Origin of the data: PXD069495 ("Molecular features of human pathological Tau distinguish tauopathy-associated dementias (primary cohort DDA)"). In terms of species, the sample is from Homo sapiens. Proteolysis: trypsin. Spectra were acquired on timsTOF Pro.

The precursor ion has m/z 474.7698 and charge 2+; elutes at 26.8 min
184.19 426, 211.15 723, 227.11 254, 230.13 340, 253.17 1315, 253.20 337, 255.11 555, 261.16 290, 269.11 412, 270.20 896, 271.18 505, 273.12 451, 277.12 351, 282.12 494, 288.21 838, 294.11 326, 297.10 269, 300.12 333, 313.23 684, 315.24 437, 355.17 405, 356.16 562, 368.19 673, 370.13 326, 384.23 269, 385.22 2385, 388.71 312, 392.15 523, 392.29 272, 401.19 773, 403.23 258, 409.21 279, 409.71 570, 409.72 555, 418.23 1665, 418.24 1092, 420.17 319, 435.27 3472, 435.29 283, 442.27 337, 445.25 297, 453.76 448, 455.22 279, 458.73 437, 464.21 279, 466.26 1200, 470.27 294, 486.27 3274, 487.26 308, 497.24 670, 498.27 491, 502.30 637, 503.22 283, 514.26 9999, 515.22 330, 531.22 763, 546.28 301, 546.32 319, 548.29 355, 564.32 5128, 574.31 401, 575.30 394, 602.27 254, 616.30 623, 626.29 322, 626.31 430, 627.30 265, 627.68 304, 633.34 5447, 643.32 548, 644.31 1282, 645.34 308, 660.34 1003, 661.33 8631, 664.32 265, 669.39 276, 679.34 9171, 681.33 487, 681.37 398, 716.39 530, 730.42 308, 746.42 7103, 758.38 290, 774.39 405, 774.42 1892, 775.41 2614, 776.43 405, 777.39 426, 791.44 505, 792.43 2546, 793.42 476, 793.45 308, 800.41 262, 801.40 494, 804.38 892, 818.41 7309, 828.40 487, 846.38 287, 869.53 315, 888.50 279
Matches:
1) IRDEFLR (prob. 99%)
PTMs: none
Chemical formula: C42H69N13O12
Monoisotopic mass: 947.5189 Da
Error: +6.5 ppm
Share of listed intensity explained: 69%
Bonds covered: 6 of 6
Fragment assignments:
253.17 b2-NH3
270.20 b2
271.18 y2-NH3
277.12 internal-EF
288.21 y2
368.19 b3-NH3
385.22 b3
392.15 internal-DEF
409.71 y6-NH3²⁺
418.23 y6²⁺
418.24 y3-NH3
435.27 y3
466.26 p-NH3²⁺
486.27 a4
497.24 b4-NH3
514.26 b4
564.32 y4
633.34 a5
643.32 b5-H2O
644.31 b5-NH3
661.33 b5
679.34 y5
746.42 a6
774.42 b6
818.41 y6-NH3